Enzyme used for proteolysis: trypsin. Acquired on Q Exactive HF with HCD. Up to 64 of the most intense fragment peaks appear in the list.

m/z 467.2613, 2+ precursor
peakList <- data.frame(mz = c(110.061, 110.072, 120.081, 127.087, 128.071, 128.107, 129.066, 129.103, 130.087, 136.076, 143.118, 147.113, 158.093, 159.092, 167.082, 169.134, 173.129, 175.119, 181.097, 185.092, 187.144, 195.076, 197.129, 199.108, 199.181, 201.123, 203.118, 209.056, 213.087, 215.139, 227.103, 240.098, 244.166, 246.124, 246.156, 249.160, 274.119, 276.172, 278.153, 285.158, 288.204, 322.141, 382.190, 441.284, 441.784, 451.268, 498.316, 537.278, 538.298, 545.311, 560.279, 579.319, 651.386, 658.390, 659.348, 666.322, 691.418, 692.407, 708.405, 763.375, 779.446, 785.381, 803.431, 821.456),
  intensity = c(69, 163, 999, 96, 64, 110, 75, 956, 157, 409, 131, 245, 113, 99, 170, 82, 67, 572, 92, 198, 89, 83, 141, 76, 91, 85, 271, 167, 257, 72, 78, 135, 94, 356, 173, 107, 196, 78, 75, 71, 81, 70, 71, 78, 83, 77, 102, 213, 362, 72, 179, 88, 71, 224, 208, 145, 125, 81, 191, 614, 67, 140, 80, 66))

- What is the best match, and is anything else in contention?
  [Delta:H(2)C(2)]-QAGLSYIR 0.85; alternatively another sequence or form 0.15

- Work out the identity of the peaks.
  a1 (127.087), immonium Y (136.076), y1-17 (158.093), y1 (175.119), y2 (288.204), y3 (451.268), y4 (538.298), y5 (651.386), y6 (708.405), y7 (779.446)